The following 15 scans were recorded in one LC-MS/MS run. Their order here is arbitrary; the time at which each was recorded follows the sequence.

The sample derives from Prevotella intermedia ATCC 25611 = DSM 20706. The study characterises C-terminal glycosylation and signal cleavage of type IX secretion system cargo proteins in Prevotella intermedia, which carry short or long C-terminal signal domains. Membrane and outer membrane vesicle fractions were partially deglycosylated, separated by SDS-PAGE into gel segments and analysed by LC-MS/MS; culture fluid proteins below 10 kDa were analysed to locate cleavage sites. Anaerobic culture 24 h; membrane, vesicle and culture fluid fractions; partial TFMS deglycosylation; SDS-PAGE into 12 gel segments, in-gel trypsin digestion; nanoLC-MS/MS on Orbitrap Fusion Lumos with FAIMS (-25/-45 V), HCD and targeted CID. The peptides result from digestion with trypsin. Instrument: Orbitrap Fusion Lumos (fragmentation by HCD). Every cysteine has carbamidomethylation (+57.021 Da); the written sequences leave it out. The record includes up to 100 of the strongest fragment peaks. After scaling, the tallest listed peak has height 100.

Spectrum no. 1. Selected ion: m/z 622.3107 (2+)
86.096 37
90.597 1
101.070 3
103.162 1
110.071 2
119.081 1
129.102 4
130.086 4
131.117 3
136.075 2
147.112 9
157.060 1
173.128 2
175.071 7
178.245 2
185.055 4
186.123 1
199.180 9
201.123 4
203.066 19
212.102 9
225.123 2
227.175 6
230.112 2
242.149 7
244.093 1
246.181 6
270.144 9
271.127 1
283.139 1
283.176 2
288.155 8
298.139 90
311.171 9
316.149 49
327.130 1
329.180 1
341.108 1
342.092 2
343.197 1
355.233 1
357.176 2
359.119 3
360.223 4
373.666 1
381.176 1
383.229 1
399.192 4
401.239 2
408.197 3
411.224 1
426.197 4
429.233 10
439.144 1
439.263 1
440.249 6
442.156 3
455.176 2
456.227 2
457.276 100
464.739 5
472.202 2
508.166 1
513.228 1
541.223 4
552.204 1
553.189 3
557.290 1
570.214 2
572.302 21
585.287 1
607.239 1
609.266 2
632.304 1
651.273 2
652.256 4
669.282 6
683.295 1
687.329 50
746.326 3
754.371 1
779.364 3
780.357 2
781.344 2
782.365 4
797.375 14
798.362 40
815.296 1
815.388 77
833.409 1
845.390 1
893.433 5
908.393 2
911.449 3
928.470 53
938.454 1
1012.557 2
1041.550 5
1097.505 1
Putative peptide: DSLLQDDPNVK (0.99)
Peaks accounted for:
86.096 → imm. L/I
101.070 → imm. Q
129.102 → y1-H2O
130.086 → y1-NH3
147.112 → y1
173.128 → int. SL-CO
175.071 → a2
185.055 → b2-H2O
199.180 → int. LL-CO
201.123 → int. SL
203.066 → b2
212.102 → int. PN
227.175 → int. LL
242.149 → int. LQ
244.093 → int. QD
246.181 → y2
288.155 → a3
298.139 → b3-H2O
311.171 → int. PNV
316.149 → b3
327.130 → int. DPN
343.197 → y3-NH3
355.233 → int. LLQ
357.176 → int. LQD
359.119 → int. QDD
360.223 → y3
399.192 → y7-H2O 2+
401.239 → a4
408.197 → y7 2+
411.224 → b4-H2O
426.197 → int. DPNV
429.233 → b4
439.263 → y4-H2O
440.249 → y4-NH3
442.156 → int. DDPN
456.227 → y8-NH3 2+
457.276 → y4
464.739 → y8 2+
472.202 → int. LQDD
557.290 → b5
572.302 → y5
687.329 → y6
797.375 → y7-H2O
798.362 → y7-NH3
815.388 → y7
911.449 → y8-NH3
928.470 → y8
1041.550 → y9
1097.505 → b10
RT: 33.9 min

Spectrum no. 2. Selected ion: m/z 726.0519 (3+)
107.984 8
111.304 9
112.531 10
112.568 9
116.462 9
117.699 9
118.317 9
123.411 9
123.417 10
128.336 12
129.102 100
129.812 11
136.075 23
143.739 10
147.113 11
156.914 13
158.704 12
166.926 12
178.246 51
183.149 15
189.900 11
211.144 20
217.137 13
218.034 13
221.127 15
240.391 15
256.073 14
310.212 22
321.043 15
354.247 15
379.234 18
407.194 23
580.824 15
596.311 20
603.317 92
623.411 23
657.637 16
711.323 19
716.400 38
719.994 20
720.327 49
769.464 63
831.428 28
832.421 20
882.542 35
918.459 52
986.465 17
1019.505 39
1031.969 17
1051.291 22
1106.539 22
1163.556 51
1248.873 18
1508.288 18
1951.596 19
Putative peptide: MKPLVSIIMGSTSDLPVMEK (0.99)
Peaks accounted for:
129.102 → y1-H2O
147.113 → y1
310.212 → int. PLV
407.194 → y3
603.317 → y5
623.411 → int. PLVSII
716.400 → y6
769.464 → b7
831.428 → y7
882.542 → b8
918.459 → y8
1019.505 → y9
1106.539 → y10
1163.556 → y11
RT: 51.2 min

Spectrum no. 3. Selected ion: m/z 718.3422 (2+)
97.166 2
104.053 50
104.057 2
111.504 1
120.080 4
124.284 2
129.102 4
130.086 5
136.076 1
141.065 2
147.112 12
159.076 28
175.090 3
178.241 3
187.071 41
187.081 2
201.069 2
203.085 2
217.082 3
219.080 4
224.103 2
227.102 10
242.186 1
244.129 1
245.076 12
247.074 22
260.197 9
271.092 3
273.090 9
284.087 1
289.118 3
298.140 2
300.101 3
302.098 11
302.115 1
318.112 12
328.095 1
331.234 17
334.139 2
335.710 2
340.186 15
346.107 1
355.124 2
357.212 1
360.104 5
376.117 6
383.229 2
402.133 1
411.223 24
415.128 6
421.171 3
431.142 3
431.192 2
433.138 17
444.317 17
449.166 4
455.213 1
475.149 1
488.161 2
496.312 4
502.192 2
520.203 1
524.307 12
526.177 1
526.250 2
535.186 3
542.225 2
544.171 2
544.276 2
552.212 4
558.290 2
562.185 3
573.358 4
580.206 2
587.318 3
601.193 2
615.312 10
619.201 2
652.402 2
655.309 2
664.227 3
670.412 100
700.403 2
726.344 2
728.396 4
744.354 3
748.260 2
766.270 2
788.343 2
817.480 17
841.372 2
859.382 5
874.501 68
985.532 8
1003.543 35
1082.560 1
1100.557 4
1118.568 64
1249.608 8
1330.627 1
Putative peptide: DAMDEGFPELAIK (0.99)
Peaks accounted for:
104.053 → imm. M
120.080 → imm. F
129.102 → y1-H2O
130.086 → y1-NH3
147.112 → y1
159.076 → a2
175.090 → int. AM-CO
187.071 → b2
203.085 → int. AM
217.082 → int. DE-CO
219.080 → int. MD-CO
227.102 → int. PE
242.186 → y2-H2O
245.076 → int. DE
247.074 → int. MD
260.197 → y2
284.087 → int. DEG-H2O
300.101 → b3-H2O
302.098 → int. DEG
318.112 → b3
331.234 → y3
334.139 → int. EGF
335.710 → y6 2+
340.186 → int. PEL
376.117 → int. MDE
411.223 → int. PELA
415.128 → b4-H2O
431.192 → int. EGFP
433.138 → b4
444.317 → y4
449.166 → int. DEGF
524.307 → int. PELAI
544.171 → b5-H2O
562.185 → b5
573.358 → y5
601.193 → b6-H2O
619.201 → b6
652.402 → y6-H2O
670.412 → y6
748.260 → b7-H2O
766.270 → b7
817.480 → y7
874.501 → y8
985.532 → y9-H2O
1003.543 → y9
1100.557 → y10-H2O
1118.568 → y10
1249.608 → y11
RT: 49.5 min

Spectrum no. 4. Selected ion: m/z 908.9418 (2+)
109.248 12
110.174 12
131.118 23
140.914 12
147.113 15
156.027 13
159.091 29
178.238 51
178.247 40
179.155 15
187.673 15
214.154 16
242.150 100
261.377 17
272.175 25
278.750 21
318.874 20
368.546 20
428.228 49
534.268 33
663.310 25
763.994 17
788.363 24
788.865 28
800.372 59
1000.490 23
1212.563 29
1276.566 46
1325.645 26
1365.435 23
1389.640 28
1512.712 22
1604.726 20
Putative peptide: LQWIM[Oxidation]ESIHEQCVK (0.99)
Peaks accounted for:
147.113 → y1
159.091 → imm. W
214.154 → a2
242.150 → b2
428.228 → b3
534.268 → y4
663.310 → y5
788.363 → y12 2+
788.865 → y12 2+ isotope
800.372 → y6
1000.490 → y8
1212.563 → y10-CH4SO
1276.566 → y10
1325.645 → y11-CH4SO
1389.640 → y11
RT: 39.4 min

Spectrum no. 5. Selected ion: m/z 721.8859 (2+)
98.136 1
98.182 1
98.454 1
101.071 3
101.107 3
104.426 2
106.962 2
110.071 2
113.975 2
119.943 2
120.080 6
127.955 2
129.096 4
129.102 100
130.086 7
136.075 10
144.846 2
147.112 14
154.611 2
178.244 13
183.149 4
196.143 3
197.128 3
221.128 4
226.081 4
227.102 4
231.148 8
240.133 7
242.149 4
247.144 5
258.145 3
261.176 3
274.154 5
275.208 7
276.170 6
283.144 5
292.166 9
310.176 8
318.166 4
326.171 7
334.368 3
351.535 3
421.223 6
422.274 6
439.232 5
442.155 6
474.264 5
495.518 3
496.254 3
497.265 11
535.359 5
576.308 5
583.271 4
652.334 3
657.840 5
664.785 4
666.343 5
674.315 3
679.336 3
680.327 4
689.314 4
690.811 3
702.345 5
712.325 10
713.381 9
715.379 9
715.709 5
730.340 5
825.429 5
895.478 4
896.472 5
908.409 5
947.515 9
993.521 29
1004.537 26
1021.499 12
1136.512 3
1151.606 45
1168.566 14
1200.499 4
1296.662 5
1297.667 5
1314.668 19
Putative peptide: KYFGPEGELFKK (0.99)
Peaks accounted for:
101.107 → a1
120.080 → imm. F
129.102 → y1-H2O
130.086 → y1-NH3
136.075 → imm. Y
147.112 → y1
227.102 → int. PE
274.154 → b2-H2O
275.208 → y2
276.170 → int. FK
292.166 → b2
421.223 → b3-H2O
422.274 → y3
439.232 → b3
474.264 → y8 2+
496.254 → b4
535.359 → y4
576.308 → y10 2+
657.840 → y11 2+
713.381 → precursor-NH3 2+
908.409 → b8
947.515 → y8
1004.537 → y9
1021.499 → b9
1151.606 → y10
1168.566 → b10
1296.662 → b11
1297.667 → b11 isotope
1314.668 → y11
RT: 29.7 min

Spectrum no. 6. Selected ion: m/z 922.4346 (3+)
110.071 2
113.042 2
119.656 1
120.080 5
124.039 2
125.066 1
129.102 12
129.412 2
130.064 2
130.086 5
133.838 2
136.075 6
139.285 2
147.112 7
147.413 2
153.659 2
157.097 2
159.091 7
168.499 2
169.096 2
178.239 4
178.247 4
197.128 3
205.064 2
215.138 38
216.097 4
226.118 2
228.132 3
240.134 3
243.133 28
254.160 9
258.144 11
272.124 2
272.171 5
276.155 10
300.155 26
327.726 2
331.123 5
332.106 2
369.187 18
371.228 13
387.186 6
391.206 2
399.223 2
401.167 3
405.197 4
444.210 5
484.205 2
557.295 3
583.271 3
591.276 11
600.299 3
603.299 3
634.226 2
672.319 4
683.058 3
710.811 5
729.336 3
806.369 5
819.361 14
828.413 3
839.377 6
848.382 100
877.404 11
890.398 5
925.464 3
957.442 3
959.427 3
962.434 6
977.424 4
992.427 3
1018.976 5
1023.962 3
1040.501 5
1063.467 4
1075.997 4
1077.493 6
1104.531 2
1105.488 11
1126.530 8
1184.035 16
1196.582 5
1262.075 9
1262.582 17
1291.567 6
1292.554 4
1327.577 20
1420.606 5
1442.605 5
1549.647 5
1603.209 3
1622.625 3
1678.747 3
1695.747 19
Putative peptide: LEGVDTNILDPRDTYADASQWEEK (0.99)
Peaks accounted for:
129.102 → y1-H2O
130.086 → y1-NH3
136.075 → imm. Y
147.112 → y1
157.097 → int. GV
159.091 → imm. W
215.138 → a2
216.097 → int. TN
228.132 → int. NI
243.133 → b2
254.160 → int. PR
258.144 → y2-H2O
272.124 → int. GVD
276.155 → y2
300.155 → b3
331.123 → int. DTN
369.187 → int. DPR
371.228 → a4
387.186 → y3-H2O
399.223 → b4
401.167 → int. EGVD
405.197 → y3
444.210 → int. DTNI
591.276 → y4
729.336 → b7
806.369 → y6
839.377 → y14-H2O 2+
848.382 → y14 2+
877.404 → y7
962.434 → y16 2+
992.427 → y8
1018.976 → y17 2+
1063.467 → y9
1075.997 → y18 2+
1126.530 → y19 2+
1184.035 → y20 2+
1262.075 → y22 2+
1262.582 → y22 2+ isotope
1327.577 → y11
1442.605 → y12
1695.747 → y14
RT: 46.2 min

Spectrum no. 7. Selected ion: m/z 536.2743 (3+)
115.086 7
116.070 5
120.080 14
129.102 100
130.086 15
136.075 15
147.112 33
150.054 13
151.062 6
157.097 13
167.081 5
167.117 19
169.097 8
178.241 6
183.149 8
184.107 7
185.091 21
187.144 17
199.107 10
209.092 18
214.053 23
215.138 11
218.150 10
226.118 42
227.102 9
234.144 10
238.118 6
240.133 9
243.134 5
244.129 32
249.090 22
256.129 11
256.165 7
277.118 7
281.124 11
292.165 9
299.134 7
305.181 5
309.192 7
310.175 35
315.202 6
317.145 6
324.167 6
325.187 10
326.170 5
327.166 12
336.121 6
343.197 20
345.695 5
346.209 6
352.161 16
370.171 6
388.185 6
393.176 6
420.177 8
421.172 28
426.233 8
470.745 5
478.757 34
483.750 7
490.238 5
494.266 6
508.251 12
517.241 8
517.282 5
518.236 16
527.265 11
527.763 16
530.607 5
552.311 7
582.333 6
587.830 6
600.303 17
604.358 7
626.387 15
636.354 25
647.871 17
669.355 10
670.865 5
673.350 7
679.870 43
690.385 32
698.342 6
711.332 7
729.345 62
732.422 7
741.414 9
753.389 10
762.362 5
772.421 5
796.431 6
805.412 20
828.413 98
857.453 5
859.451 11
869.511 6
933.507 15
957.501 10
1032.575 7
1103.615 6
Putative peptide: TM[Oxidation]SPAAVKDPVM[Oxidation]ISK (0.99)
Peaks accounted for:
129.102 → y1-H2O
130.086 → y1-NH3
147.112 → y1
185.091 → b2-CH4SO
234.144 → y2
238.118 → int. SPA-H2O
240.133 → int. PAA
249.090 → b2
256.129 → int. SPA
327.166 → int. SPAA
336.121 → b3
343.197 → int. VKD
345.695 → y6 2+
494.266 → y4
530.607 → precursor-NH3 3+
552.311 → y10 2+
587.830 → y11 2+
604.358 → y12-CH4SO 2+
626.387 → y6-CH4SO
636.354 → y12 2+
647.871 → y13-CH4SO 2+
670.865 → y13-H2O 2+
679.870 → y13 2+
690.385 → y6
741.414 → y7-CH4SO
753.389 → y14 2+
805.412 → y7
869.511 → y8-CH4SO
933.507 → y8
1032.575 → y9
1103.615 → y10
RT: 27.7 min

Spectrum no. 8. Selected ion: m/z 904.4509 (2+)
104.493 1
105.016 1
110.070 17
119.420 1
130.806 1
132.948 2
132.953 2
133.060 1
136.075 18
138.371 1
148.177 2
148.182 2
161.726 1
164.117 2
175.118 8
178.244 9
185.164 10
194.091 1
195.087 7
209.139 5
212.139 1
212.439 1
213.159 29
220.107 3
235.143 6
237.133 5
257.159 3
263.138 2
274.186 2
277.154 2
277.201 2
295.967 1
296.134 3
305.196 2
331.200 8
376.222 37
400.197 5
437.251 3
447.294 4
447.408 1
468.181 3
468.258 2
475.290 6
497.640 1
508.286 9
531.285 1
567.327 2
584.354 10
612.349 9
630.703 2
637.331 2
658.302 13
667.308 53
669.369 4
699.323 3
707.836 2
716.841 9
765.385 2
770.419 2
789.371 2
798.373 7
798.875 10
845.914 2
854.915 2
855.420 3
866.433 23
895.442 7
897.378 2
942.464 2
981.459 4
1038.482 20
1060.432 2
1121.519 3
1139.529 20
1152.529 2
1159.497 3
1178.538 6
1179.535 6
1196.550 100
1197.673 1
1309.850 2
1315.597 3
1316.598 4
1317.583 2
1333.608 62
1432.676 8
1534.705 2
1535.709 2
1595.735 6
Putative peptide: VLYVHGTGDTQEAYVR (0.99)
Peaks accounted for:
110.070 → imm. H
136.075 → imm. Y
175.118 → y1
185.164 → a2
195.087 → int. HG
209.139 → int. VH-CO
213.159 → b2
235.143 → int. YV-CO
237.133 → int. VH
257.159 → y2-NH3
263.138 → int. YV
274.186 → y2
277.154 → int. LY
296.134 → int. HGT
376.222 → b3
400.197 → int. YVH
437.251 → y3
447.294 → a4
475.290 → b4
508.286 → y4
584.354 → a5
612.349 → b5
637.331 → y5
658.302 → y12-H2O 2+
667.308 → y12 2+
669.369 → b6
707.836 → y13-H2O 2+
716.841 → y13 2+
765.385 → y6
770.419 → b7
789.371 → y14-H2O 2+
798.373 → y14 2+
798.875 → y14 2+ isotope
845.914 → y15-H2O 2+
854.915 → y15 2+
855.420 → y15 2+ isotope
866.433 → y7
895.442 → precursor-H2O 2+
942.464 → b9
981.459 → y8
1038.482 → y9
1121.519 → y10-H2O
1139.529 → y10
1178.538 → y11-H2O
1179.535 → y11-H2O isotope
1196.550 → y11
1315.597 → y12-H2O
1316.598 → y12-H2O isotope
1333.608 → y12
1432.676 → y13
1534.705 → b14
1535.709 → b14 isotope
1595.735 → y14
RT: 29.7 min

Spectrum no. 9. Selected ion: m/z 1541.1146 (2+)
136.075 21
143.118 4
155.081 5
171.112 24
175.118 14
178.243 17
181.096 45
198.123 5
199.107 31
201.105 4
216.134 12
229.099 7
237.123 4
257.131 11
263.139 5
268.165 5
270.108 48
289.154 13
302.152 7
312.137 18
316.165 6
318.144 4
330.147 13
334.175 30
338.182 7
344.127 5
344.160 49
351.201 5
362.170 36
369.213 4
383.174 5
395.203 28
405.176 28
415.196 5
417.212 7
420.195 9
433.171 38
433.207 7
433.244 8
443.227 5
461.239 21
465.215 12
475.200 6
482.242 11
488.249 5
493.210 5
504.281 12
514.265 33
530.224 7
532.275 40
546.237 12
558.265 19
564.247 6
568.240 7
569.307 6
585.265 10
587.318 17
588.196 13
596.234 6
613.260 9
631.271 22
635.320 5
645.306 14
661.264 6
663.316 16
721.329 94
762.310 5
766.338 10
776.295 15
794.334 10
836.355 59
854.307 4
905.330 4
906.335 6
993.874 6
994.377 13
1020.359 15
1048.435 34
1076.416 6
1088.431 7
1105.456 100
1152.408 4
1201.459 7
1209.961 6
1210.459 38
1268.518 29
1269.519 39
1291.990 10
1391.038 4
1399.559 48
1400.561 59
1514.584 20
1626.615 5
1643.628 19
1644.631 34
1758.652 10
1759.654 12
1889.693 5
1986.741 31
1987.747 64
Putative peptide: VAMPTYPGDYPMDEDMYGPDDYYGYR (0.99)
Peaks accounted for:
136.075 → imm. Y
143.118 → a2
171.112 → b2
175.118 → y1
270.108 → int. PGD
302.152 → b3
312.137 → int. MPT-H2O
318.144 → int. YPG
330.147 → int. MPT
338.182 → y2
344.127 → int. PMD
344.160 → int. PTY-H2O
362.170 → int. PTY
395.203 → y3
433.171 → int. YPGD
482.242 → b5-H2O
493.210 → int. MPTY
530.224 → int. PGDYP
558.265 → y4
588.196 → int. PMDED
631.271 → int. PTYPGD
635.320 → a6
645.306 → b6-H2O
661.264 → int. PGDYPM
663.316 → b6
721.329 → y5
836.355 → y6
993.874 → y16 2+
994.377 → y16 2+ isotope
1048.435 → y8
1088.431 → y9-NH3
1105.456 → y9
1209.961 → y20 2+
1268.518 → y10
1269.519 → y10 isotope
1399.559 → y11
1400.561 → y11 isotope
1514.584 → y12
1643.628 → y13
1644.631 → y13 isotope
1758.652 → y14
1759.654 → y14 isotope
1889.693 → y15
1986.741 → y16
1987.747 → y16 isotope
RT: 50.6 min

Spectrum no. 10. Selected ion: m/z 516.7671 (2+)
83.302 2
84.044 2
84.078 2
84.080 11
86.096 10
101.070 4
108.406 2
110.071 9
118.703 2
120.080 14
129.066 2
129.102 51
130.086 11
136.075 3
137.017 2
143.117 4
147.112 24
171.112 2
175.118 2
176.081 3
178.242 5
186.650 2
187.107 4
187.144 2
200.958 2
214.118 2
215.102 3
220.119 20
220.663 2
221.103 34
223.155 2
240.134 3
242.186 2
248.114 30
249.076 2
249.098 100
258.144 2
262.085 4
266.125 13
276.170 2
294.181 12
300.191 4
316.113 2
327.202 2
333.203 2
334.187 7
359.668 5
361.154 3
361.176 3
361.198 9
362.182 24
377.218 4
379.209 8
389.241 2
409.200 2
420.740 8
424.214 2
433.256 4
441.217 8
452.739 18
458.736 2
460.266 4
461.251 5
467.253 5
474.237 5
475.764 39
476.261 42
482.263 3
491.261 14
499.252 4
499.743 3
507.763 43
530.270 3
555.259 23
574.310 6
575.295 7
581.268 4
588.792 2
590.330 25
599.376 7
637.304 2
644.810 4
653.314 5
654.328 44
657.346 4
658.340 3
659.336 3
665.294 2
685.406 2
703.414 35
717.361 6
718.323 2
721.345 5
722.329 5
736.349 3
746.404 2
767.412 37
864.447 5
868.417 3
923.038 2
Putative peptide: QHIVNM[Oxidation]FK (0.99)
Peaks accounted for:
84.044 → imm. Q-NH3
84.080 → imm. K-NH3
86.096 → imm. L/I
101.070 → a1
110.071 → imm. H
120.080 → imm. F
129.102 → y1-H2O
130.086 → y1-NH3
147.112 → y1
214.118 → int. VN
248.114 → b2-H2O
249.098 → b2-NH3
262.085 → int. NM[Oxidation]
266.125 → b2
276.170 → y2-H2O
294.181 → y2
327.202 → int. IVN
361.154 → int. VNM[Oxidation]
361.176 → b6-H2O 2+
361.198 → b3-H2O
362.182 → b3-NH3
377.218 → y3-CH4SO
379.209 → b3
420.740 → y7-CH4SO 2+
441.217 → y3
452.739 → y7 2+
460.266 → b4-H2O
461.251 → b4-NH3
474.237 → int. IVNM[Oxidation]
491.261 → y4-CH4SO
507.763 → precursor-H2O 2+
555.259 → y4
574.310 → b5-H2O
575.295 → b5-NH3
590.330 → y5-CH4SO
637.304 → y5-NH3
654.328 → y5
703.414 → y6-CH4SO
721.345 → b6-H2O
722.329 → b6-NH3
767.412 → y6
868.417 → b7-H2O
RT: 22.9 min

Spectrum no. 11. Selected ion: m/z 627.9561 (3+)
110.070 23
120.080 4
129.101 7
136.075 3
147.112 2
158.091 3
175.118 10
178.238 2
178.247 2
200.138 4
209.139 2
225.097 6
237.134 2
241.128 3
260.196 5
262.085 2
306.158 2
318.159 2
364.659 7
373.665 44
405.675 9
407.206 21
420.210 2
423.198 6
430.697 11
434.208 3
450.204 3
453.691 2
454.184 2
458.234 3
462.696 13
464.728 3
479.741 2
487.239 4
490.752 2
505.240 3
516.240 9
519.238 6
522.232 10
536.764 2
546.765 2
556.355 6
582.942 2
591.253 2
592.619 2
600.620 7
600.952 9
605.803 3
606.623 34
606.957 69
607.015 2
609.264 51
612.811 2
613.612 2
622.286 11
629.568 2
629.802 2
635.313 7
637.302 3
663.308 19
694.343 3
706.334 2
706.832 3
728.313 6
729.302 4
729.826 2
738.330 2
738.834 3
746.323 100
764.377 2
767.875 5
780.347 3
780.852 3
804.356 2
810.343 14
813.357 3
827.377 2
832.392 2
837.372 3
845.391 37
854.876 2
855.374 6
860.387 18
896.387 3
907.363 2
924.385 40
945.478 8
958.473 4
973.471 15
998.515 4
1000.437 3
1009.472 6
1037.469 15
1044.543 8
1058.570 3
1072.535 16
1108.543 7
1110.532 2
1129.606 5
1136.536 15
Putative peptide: TREEFM[Oxidation]NLVHSDTMR (0.99)
Peaks accounted for:
110.070 → imm. H
120.080 → imm. F
158.091 → y1-NH3
175.118 → y1
209.139 → int. VH-CO
225.097 → int. HS
237.134 → int. VH
241.128 → b2-NH3
262.085 → int. M[Oxidation]N
306.158 → y2
364.659 → y6-H2O 2+
373.665 → y6 2+
405.675 → b6 2+
407.206 → y3
423.198 → y7 2+
453.691 → b7-H2O 2+
454.184 → b7-NH3 2+
462.696 → b7 2+
479.741 → y8 2+
516.240 → b4
519.238 → b8 2+
522.232 → y4
536.764 → y9 2+
591.253 → y5-H2O
606.623 → precursor-CH4SO 3+
606.957 → precursor-CH4SO 3+ isotope
609.264 → y5
622.286 → precursor-NH3 3+
635.313 → a5
637.302 → b10 2+
663.308 → b5
728.313 → y6-H2O
729.302 → y6-NH3
738.330 → b12 2+
738.834 → b12 2+ isotope
746.323 → y6
780.347 → b13-NH3 2+
780.852 → b13-NH3 2+ isotope
810.343 → b6
827.377 → y7-H2O
845.391 → y7
860.387 → b7-CH4SO
896.387 → a7
907.363 → b7-NH3
924.385 → b7
958.473 → y8
973.471 → b8-CH4SO
1009.472 → a8
1037.469 → b8
1072.535 → b9-CH4SO
1108.543 → a9
1136.536 → b9
RT: 29.0 min

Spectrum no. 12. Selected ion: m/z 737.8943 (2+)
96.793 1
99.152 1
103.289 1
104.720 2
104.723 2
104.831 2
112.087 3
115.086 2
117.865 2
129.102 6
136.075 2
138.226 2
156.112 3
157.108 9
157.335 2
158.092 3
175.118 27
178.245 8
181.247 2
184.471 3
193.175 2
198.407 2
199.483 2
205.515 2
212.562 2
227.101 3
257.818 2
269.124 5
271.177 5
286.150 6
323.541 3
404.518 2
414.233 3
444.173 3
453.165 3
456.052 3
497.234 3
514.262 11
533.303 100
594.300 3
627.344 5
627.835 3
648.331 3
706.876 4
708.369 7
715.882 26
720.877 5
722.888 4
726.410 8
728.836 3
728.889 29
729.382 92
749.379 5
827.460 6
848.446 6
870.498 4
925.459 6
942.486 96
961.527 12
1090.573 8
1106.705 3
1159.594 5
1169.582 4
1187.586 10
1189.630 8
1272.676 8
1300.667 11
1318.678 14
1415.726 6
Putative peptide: REVELVTDSGTIR (0.99)
Peaks accounted for:
112.087 → imm. R-NH3
157.108 → y1-H2O
158.092 → y1-NH3
175.118 → y1
269.124 → b2-NH3
271.177 → y2-NH3
286.150 → b2
414.233 → b7 2+
497.234 → b4-NH3
514.262 → b4
533.303 → y5
594.300 → b11 2+
627.344 → b5
648.331 → y6
726.410 → b6
728.889 → precursor-H2O 2+
729.382 → precursor-NH3 2+
749.379 → y7
827.460 → b7
848.446 → y8
925.459 → b8-NH3
942.486 → b8
961.527 → y9
1090.573 → y10
1159.594 → a11
1169.582 → b11-H2O
1187.586 → b11
1189.630 → y11
1272.676 → a12
1300.667 → b12
1318.678 → y12
RT: 29.4 min

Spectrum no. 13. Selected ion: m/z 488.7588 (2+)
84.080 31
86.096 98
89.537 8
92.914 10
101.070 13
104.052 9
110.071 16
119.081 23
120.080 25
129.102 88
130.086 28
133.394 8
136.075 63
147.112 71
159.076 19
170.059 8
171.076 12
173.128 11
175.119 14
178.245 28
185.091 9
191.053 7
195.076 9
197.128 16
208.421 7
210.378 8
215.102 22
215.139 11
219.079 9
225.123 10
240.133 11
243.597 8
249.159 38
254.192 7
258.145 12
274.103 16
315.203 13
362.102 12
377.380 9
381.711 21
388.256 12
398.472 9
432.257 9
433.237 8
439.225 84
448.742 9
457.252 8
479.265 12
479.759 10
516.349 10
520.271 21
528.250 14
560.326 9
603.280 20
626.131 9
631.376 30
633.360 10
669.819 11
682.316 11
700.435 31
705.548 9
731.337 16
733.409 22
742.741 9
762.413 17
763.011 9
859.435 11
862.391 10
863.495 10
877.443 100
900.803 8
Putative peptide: VDMDKLQK (0.99)
Peaks accounted for:
84.080 → imm. K-NH3
86.096 → imm. L/I
101.070 → imm. Q
104.052 → imm. M
129.102 → y1-H2O
130.086 → y1-NH3
147.112 → y1
215.102 → b2
258.145 → y2-NH3
362.102 → int. DMD
381.711 → y6 2+
388.256 → y3
439.225 → y7 2+
479.759 → precursor-H2O 2+
516.349 → y4
631.376 → y5
762.413 → y6
859.435 → y7-H2O
877.443 → y7
RT: 23.8 min

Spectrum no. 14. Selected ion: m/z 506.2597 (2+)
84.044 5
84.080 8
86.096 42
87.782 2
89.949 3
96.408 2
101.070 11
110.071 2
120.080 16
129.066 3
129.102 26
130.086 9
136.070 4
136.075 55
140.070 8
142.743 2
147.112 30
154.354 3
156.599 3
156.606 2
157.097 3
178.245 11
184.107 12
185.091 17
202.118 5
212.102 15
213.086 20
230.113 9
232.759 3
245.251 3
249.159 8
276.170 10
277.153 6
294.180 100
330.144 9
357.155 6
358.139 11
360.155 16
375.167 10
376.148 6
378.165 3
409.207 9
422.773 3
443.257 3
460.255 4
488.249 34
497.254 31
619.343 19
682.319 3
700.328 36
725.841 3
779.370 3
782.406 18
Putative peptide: QTYLPDFK (0.99)
Peaks accounted for:
84.044 → imm. Q-NH3
84.080 → imm. K-NH3
86.096 → imm. L/I
101.070 → a1
120.080 → imm. F
129.102 → y1-H2O
130.086 → y1-NH3
136.075 → imm. Y
147.112 → y1
202.118 → a2
212.102 → b2-H2O
213.086 → b2-NH3
230.113 → b2
276.170 → y2-H2O
277.153 → y2-NH3
294.180 → y2
360.155 → int. PDF
375.167 → b3-H2O
376.148 → b3-NH3
409.207 → y3
488.249 → b4-H2O
497.254 → precursor-H2O 2+
619.343 → y5
700.328 → b6-H2O
782.406 → y6
RT: 37.4 min

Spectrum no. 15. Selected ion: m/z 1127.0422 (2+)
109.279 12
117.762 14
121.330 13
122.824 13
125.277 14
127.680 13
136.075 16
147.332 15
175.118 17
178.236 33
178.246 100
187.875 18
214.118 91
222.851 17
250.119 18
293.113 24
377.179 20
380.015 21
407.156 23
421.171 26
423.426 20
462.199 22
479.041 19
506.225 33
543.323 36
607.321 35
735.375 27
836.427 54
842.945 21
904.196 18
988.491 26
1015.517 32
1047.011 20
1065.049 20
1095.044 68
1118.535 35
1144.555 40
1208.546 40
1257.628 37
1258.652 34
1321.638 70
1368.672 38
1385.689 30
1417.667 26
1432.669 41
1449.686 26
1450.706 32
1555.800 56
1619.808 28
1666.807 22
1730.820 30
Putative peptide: VNYEQGIQLENETQKQM[Oxidation]GK (0.99)
Peaks accounted for:
136.075 → imm. Y
214.118 → b2
377.179 → b3
407.156 → int. NYE
421.171 → int. YEQ
462.199 → y4-NH3
506.225 → b4
543.323 → y5-CH4SO
607.321 → y5
735.375 → y6
836.427 → y7
1015.517 → y9-CH4SO
1095.044 → precursor-CH4SO 2+
1118.535 → precursor-NH3 2+
1144.555 → y10-CH4SO
1208.546 → y10
1321.638 → y11
1385.689 → y12-CH4SO
1417.667 → b12
1432.669 → y12-NH3
1449.686 → y12
1555.800 → y14-CH4SO
1619.808 → y14
1730.820 → y15-NH3
RT: 30.3 min